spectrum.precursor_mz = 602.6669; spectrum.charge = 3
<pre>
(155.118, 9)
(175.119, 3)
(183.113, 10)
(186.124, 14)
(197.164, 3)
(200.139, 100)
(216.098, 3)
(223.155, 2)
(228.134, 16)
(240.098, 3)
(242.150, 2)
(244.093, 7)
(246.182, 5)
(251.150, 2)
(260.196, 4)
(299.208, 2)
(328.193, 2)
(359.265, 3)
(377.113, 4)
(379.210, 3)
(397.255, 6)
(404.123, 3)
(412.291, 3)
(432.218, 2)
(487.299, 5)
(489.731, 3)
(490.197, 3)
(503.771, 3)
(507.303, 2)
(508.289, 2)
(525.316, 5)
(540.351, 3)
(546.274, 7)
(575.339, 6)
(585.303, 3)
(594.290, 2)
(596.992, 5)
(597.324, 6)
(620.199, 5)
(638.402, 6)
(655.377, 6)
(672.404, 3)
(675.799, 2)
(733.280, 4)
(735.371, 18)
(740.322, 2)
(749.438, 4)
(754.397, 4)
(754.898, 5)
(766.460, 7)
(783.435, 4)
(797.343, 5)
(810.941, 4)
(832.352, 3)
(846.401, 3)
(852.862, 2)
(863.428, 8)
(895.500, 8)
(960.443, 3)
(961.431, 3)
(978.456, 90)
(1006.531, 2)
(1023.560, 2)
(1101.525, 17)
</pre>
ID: K[Carbamidomethyl]LIQDQQEQIQHLK (65%); or [Carbamidomethyl]-KLIQDQQEQIQHLK (25%)
Source protein: DNA repair protein RAD50 (RAD50, Q92878) | Position in protein: 851-864 | Taxon: Homo sapiens
Annotation (first sequence): y7 at 895.500, y6 at 766.460, y3 at 397.255, y5 at 638.402, precursor-NH3³⁺ M+1 at 597.324, b5 at 655.377, y4 at 525.316, precursor-NH3³⁺ at 596.992, y12²⁺ M+1 at 754.898, y13²⁺ at 810.941, y12²⁺ at 754.397, y2 at 260.196, y6-NH3 at 749.438, b6 at 783.435, b3 at 412.291, b4 at 540.351, y8-NH3²⁺ at 503.771, y8-NH3 at 1006.531, y4-H2O at 507.303, y8 at 1023.560, b5²⁺ at 328.193, y4-NH3 at 508.289, b2 at 299.208

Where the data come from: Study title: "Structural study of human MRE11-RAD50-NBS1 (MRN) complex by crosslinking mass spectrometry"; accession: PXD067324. The biological material was derived from Homo sapiens. Crosslinking mass spectrometry of purified recombinant human MRE11-RAD50-NBS1 (MRN) complex bound to DNA in the presence of ATM, to support cryo-EM structural models of DNA end sensing. One crosslinked gel sample was injected twice with two stepped collision energy settings. Sample conditions: material: purified recombinant MRN complex with ATM and DNA; strain: Expi293F (expression host); treatment: BS3 crosslinking with 80 bp dsDNA, ATP and ATM; extract: in-gel trypsin digest. The digesting enzyme was trypsin. Acquisition instrument: Orbitrap Exploris 480. Fragments with a clear isotope pattern were recalculated as singly charged ions.